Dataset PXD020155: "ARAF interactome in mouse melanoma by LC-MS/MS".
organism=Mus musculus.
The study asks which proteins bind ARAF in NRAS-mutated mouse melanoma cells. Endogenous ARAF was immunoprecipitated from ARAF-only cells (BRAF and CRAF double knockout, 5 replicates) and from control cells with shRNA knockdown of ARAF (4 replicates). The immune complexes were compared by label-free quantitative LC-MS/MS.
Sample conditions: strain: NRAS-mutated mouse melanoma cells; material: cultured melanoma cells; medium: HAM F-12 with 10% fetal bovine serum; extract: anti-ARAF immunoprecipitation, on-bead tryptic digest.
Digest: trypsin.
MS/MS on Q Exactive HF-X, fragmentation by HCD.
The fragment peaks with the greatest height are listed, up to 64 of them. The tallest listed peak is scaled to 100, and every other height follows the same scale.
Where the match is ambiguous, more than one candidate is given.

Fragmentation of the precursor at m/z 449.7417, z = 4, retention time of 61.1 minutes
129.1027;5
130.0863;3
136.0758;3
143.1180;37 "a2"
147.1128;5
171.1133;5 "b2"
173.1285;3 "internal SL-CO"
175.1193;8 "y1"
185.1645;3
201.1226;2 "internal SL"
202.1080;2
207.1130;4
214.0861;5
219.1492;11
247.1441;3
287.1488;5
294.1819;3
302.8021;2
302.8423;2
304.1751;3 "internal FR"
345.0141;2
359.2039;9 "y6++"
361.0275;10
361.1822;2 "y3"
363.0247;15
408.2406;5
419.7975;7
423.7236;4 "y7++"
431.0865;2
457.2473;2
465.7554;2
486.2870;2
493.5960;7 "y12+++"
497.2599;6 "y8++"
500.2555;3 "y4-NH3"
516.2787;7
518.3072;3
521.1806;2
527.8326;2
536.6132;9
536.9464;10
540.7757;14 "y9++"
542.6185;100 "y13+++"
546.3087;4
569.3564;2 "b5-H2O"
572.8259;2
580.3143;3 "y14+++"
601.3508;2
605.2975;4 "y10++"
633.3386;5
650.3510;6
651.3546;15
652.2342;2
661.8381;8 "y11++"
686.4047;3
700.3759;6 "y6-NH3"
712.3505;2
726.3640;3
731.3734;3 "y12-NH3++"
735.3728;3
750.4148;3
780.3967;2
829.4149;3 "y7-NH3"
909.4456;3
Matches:
#1 GLFRLESFESLRGER (near certain)
PTMs: none | Calculated mass: 1794.9377 Da | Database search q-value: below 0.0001 | Organism: Mus musculus | Precursor neutral mass: 1794.938 Da